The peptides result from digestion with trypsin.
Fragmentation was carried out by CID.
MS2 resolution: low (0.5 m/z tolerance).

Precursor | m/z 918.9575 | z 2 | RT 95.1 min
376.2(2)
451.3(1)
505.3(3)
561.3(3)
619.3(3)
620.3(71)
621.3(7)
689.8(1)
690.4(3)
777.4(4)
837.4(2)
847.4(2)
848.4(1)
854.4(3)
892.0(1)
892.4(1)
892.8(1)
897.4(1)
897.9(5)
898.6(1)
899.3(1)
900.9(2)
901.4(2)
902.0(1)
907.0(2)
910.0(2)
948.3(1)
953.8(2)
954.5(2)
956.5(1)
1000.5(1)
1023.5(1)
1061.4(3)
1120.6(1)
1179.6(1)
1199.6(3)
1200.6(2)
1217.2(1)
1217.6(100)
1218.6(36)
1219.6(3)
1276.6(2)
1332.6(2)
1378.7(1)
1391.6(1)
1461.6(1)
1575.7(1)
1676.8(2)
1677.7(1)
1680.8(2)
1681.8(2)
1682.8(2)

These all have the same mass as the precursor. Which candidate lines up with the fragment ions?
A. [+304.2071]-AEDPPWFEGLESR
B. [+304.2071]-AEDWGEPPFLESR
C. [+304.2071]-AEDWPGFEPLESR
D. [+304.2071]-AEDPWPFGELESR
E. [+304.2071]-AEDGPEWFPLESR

Option A. b and y ion matches: 14 for A, 7 for B, 7 for C, 11 for D and 7 for E.

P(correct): 99%
Annotated peaks: 505.3 b2, 561.3 y5, 620.3 b3, 621.3 b3 13C, 690.4 y6, 1000.5 b6, 1199.6 y10-H2O, 1217.6 y10, 1218.6 y10 13C, 1276.6 b8, 1575.7 b11